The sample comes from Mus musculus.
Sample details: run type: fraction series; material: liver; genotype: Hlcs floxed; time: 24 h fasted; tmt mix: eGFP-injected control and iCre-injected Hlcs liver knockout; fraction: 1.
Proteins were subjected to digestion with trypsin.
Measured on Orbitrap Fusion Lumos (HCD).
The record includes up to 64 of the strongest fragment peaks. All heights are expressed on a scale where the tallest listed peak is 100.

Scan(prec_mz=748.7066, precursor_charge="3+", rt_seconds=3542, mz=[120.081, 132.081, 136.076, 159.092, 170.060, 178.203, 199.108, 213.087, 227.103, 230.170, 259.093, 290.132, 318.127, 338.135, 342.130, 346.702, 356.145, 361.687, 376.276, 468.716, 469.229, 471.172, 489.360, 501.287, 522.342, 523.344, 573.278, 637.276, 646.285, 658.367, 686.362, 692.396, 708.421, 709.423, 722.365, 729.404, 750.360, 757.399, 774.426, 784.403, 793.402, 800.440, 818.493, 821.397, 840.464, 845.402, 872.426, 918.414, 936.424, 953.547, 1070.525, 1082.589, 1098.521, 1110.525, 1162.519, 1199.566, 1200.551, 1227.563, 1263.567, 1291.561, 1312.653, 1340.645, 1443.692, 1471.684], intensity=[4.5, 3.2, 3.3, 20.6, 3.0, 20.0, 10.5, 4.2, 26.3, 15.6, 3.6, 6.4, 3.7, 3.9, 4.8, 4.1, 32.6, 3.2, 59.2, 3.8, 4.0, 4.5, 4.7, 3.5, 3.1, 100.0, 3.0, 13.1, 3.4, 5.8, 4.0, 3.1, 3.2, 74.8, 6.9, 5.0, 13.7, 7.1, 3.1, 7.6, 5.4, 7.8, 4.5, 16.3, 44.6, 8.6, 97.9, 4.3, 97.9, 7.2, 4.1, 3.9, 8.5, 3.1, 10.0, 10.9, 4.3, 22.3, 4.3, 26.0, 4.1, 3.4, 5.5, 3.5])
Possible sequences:
* M[Oxidation]REFGIADPEEIMWFK[TMT6plex], probability 0.99
Chemical formula: C100[13C]4H155N22[15N]O28S2 | Error: +1.0 ppm | Intensity explained: 87% | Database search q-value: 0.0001 | Order not shown by the fragments: M1-G5, P9-E10
Assigned peaks:
376.276 y1+
523.344 y2+
709.423 y3+
840.464 y4+
953.547 y5+
1082.589 y6+
637.276 b5+
750.360 b6+
821.397 b7+
936.424 b8+
468.716 b8++
1162.519 b10+
1291.561 b11+
646.285 b11++
692.396 y3-NH3+
346.702 y3-NH3++
573.278 b5-CH4SO+
686.362 b6-CH4SO+
757.399 b7-CH4SO+
872.426 b8-CH4SO+
918.414 b8-H2O+
1098.521 b10-CH4SO+
1227.563 b11-CH4SO+
1340.645 b12-CH4SO+
1471.684 b13-CH4SO+
722.365 a6+
793.402 a7+
1263.567 a11+
199.108 int(PE-CO)
213.087 int(DP)
227.103 int(PE)
259.093 int(EE)
290.132 int(MW-CO)
318.127 int(MW)
338.135 int(PEE-H2O)
342.130 int(DPE)
356.145 int(PEE)
469.229 int(PEEI)
471.172 int(DPEE)
120.081 imm. F
159.092 imm. W
230.170 whole tag